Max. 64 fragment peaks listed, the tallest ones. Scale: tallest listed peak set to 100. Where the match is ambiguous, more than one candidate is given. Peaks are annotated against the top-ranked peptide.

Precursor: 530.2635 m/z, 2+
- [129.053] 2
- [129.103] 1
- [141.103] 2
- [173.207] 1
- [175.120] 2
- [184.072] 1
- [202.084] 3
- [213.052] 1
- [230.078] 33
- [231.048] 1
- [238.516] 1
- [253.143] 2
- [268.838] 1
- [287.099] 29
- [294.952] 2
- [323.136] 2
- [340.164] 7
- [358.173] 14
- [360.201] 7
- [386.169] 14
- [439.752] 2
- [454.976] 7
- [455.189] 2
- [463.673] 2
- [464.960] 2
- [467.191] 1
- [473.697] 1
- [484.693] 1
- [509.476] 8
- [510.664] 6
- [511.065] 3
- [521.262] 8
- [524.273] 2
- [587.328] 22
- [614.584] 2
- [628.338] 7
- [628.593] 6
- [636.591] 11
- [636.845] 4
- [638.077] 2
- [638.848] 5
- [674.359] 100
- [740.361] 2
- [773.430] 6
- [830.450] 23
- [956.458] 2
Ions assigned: y1 = 175.120, y3 = 360.201, y6 = 587.328, y7 = 674.359, y8 = 773.430, y9 = 830.450, b2 = 230.078, b3 = 287.099, b4 = 386.169, b2-NH3 = 213.052, b5-H2O = 455.189, a2 = 202.084, a4 = 358.173, prec-H2O++ = 521.262
Plausible peptides:
1. NDGVSGGLGQR [99%]
Protein's organism: Homo sapiens

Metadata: The sample was prepared from Homo sapiens. Fragmentation was done with HCD.